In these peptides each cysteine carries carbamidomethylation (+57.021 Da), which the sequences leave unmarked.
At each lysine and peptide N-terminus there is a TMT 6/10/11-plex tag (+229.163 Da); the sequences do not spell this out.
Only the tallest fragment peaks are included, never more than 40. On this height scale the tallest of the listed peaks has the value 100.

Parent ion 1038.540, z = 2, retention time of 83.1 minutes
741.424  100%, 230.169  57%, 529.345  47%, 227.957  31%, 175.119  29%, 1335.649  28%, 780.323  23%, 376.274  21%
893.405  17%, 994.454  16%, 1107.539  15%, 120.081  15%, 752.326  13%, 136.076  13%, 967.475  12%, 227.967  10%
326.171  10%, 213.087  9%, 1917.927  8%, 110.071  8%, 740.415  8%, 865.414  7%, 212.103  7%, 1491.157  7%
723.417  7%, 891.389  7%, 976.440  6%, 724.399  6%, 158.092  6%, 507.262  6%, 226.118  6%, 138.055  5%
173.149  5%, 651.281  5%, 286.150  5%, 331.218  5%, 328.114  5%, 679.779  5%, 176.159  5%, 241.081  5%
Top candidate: TCCEITLLDPDLLQR, probability 0.99
Modifications: only the fixed ones | Chemical formula: C85[13C]4H151N22[15N]O29S2 | Calculated mass: 2075.0594 Da | Backbone bonds with an ion: 9 of 14 | Species: Drosophila melanogaster
What each peak is:
741.424  100% y6, 230.169  57% intact tag, 529.345  47% y4, 227.957  31% ?, 175.119  29% y1, 1335.649  28% b9, 780.323  23% b4, 376.274  21% ?
893.405  17% b5, 994.454  16% b6, 1107.539  15% b7, 120.081  15% ?, 752.326  13% a4, 136.076  13% ?, 967.475  12% ?, 227.967  10% ?
326.171  10% int(LDP), 213.087  9% int(DP), 1917.927  8% ?, 110.071  8% ?, 740.415  8% ?, 865.414  7% a5, 212.103  7% ?, 1491.157  7% ?
723.417  7% y6-H2O, 891.389  7% ?, 976.440  6% b6-H2O, 724.399  6% y6-NH3, 158.092  6% y1-NH3, 507.262  6% ?, 226.118  6% ?, 138.055  5% ?
173.149  5% ?, 651.281  5% b3, 286.150  5% y2-NH3, 331.218  5% b1, 328.114  5% int(DPD), 679.779  5% ?, 176.159  5% ?, 241.081  5% ?

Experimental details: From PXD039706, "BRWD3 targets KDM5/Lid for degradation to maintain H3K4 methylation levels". Species: Drosophila melanogaster. Conditions of this sample: material: embryos; time: 18-24 h after egg laying; extract: anti-HA immunoprecipitation; mixed conditions: BRWD3-HA IP and Oregon-R control IP, 3 replicates each. Proteolytic enzyme: trypsin. Measured on Orbitrap Fusion (HCD).